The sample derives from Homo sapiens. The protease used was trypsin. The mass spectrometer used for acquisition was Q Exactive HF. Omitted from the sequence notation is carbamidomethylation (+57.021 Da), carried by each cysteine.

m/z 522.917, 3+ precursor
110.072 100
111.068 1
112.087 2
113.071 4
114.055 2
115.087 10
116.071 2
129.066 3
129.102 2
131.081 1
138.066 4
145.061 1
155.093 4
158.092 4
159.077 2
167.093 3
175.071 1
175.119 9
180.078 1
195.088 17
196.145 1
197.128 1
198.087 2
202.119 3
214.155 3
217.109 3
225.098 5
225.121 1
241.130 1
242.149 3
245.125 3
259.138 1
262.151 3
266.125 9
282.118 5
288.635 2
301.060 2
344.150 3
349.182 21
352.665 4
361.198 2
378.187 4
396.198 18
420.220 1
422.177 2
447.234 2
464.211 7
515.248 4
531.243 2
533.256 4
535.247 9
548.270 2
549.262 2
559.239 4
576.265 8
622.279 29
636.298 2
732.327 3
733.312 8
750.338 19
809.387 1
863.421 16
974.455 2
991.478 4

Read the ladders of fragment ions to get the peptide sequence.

For the precursor at m/z 522.917 in charge state 3+, the neutral mass is 1565.729 Da.

y series, C-terminal end first, starting from the mass of water plus a proton (19.018):
y1 175.119: +156.101 = R
y2 262.151: +87.032 = S
y3 349.182: +87.031 = S
y4 464.211: +115.029 = D
y5 535.247: +71.036 = A
y6 622.279: +87.032 = S
y7 750.338: +128.059 = Q
y8 863.421: +113.083 = L/I
y9 991.478: +128.057 = Q
The whole peptide (MH+) lies 575.26 above the last y ion, matching a gap, left open

The b series is read from the N-terminus and starts from a proton (1.007):
b2 195.088: +194.081 = a gap consistent with G + H
b3 282.118: +87.030 = S
b5 576.265: +294.147 = maybe F + F

That gives (194.081 Da)S(294.147 Da)QLQSADSSR; these steps do not settle the rest. Each L may be isoleucine.

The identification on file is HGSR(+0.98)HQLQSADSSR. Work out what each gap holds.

HG weighs 194.080, for the gap of 194.081.
R(+0.98)H weighs 294.144, for the gap of 294.147.
Whole peptide: calculated 1565.729 Da, measured 1565.729.

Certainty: 0.90
Marked peaks:
110.072: H immonium
112.087: R-NH3 immonium
131.081: SA-CO internal
145.061: GS internal
158.092: y1-NH3
159.077: SA internal
167.093: a2
175.071: SS internal
175.119: y1
195.088: b2
214.155: QL-CO internal
242.149: QL internal
245.125: y2-NH3
262.151: y2
266.125: HQ internal
282.118: b3
288.635: b5++
344.150: b6-NH3++
349.182: y3
352.665: b6++
422.177: b4-NH3
464.211: y4
535.247: y5
548.270: a5
559.239: b5-NH3
576.265: b5
622.279: y6
732.327: y7-H2O
733.312: y7-NH3
750.338: y7
863.421: y8
974.455: y9-NH3
991.478: y9